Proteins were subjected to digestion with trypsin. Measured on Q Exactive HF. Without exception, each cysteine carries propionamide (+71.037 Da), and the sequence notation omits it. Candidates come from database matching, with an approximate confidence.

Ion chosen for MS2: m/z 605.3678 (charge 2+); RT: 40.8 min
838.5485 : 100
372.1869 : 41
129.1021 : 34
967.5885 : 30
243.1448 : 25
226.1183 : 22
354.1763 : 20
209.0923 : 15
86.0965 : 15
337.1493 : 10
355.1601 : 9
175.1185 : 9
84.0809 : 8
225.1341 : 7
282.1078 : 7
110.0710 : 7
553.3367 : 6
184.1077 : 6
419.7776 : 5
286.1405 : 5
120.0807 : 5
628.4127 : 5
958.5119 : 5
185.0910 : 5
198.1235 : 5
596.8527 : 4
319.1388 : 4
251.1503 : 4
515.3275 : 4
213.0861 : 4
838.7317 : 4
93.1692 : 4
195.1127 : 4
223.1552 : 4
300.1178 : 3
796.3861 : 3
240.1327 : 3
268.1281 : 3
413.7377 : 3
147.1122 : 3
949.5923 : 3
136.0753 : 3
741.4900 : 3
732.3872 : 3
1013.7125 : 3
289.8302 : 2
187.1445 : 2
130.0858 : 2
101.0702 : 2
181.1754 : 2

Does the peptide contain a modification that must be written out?
No reportable modification.

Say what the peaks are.
175.1185 is y1 +R, 515.3275 is y4 +QVL, 628.4127 is y5 +L, 741.4900 is y6 +I, 838.5485 is y7 +P, 419.7776 is y7 2+, 967.5885 is y8 +E, 243.1448 is b2 +NK, 372.1869 is b3 +E, 225.1341 is b2-H2O, 226.1183 is b2-NH3, 354.1763 is b3-H2O, 355.1601 is b3-NH3, 596.8527 is prec-NH3 2+, 84.0809 is imm. K-NH3, 86.0965 is imm. L/I, 101.0702 is imm. Q

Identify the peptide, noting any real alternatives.
NKEPILQVLR
Conf.: very strong, 99%

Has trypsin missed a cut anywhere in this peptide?
Cleavage was missed after K2, for a total of 1.

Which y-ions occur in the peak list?
y1, y4, y5, y6, y7 and y8.

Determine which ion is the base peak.
You are looking at y7 at m/z 838.5485, which corresponds to the last 7 residues (PILQVLR), charge 1+.

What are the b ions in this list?
b2 and b3.